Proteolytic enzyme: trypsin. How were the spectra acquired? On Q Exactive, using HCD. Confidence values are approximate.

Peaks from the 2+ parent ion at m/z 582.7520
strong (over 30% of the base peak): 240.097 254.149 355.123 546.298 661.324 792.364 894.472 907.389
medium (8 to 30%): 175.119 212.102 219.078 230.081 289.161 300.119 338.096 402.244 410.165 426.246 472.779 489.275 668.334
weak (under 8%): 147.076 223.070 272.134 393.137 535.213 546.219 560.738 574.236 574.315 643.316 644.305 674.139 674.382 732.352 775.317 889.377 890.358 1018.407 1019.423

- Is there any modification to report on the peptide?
  None.

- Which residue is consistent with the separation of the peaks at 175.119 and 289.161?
  That is a gap of 114.042, so it matches asparagine (N) (residue mass 114.043).

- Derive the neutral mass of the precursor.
  Neutral mass = 2 × (m/z − 1.00728) = 1163.489 Da.

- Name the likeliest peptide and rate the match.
  EQDMDGSLNR
Posterior probability: 99%

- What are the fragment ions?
  - y5, 546.298
- y6, 661.324
- b3-H2O, 355.123
- y8, 907.389
- b2-H2O, 240.097
- y7, 792.364
- y1, 175.119
- y3, 402.244
- y2, 289.161
- y4, 489.275
- y6-H2O, 643.316
- y8-NH3, 890.358
- p-NH3(2+), 574.236
- y2-NH3, 272.134
- y8-H2O, 889.377

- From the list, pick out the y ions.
  y1, y2, y3, y4, y5, y6, y7 and y8.